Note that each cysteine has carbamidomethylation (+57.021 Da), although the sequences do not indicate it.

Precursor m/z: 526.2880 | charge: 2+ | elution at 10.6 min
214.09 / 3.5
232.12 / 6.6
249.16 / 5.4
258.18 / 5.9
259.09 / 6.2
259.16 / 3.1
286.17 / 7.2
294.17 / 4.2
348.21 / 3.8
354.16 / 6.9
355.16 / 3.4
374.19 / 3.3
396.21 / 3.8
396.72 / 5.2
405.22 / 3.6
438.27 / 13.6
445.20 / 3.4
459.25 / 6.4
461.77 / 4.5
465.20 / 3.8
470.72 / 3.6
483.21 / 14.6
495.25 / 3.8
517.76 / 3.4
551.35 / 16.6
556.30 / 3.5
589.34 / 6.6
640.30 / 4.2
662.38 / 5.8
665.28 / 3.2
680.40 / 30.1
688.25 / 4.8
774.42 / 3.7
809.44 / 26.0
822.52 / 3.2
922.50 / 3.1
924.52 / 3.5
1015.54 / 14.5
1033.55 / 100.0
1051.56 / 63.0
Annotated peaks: y3 (438.27) | y4 (551.35) | y5 (680.40) | y6 (809.44) | y6^2 (405.22) | y7^2 (461.77) | y2-NH3 (258.18) | y5-H2O (662.38) | y6-H2O^2 (396.21) | b3-H2O (354.16) | b4-H2O (483.21) | p (1051.56)
Interpretation: ELEELYKK, almost certain
PTMs: none | Formula: C48H78N10O16 | Intensity explained: 46% | Residues the ladder does not order: Y6-K8

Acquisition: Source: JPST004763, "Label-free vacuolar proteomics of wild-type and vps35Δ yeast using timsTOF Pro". Sample species: Saccharomyces cerevisiae. Proteins were cut into peptides with trypsin. The instrument was timsTOF Pro.